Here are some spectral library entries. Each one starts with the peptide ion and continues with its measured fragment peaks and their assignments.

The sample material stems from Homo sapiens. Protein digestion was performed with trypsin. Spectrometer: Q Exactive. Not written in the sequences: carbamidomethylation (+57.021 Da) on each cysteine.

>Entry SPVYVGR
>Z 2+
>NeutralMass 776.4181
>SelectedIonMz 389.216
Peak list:
157.10=0.251 a2
158.09=0.225 y1-NH3
169.13=0.254
173.13=0.064
174.09=0.128
175.12=0.860 y1
176.11=0.118
181.10=0.070
185.09=0.156 b2
185.17=0.338
187.14=0.161
189.99=0.061
191.97=0.089
192.10=0.152
193.10=0.079
196.14=0.167
197.13=0.315
201.12=0.090
204.14=0.067
209.09=0.088
213.16=0.068
214.16=0.060
215.12=0.128 y2-NH3
215.14=0.176
220.00=0.568
221.13=0.073
223.06=0.148
224.14=0.080
225.04=0.176
226.12=0.115
232.14=0.189 y2
235.15=0.117
237.12=0.747
240.14=0.095
244.13=0.068
253.95=0.081
258.15=0.205
262.01=0.211
262.14=0.298
268.98=0.094
269.90=0.063
276.16=0.098
283.15=0.068
285.01=0.815
286.01=0.166
287.01=0.089
288.03=1.000
288.20=0.389
293.96=0.109
294.18=0.072
299.06=0.158
306.04=0.066
314.18=0.065 y3-NH3
331.21=0.109 y3
355.07=0.652
357.07=0.095
363.19=0.304
371.23=0.131
450.22=0.133
494.27=0.457 y4
510.26=0.070
511.26=0.073
563.30=0.120
593.34=0.271 y5
//
Match confidence: 0.98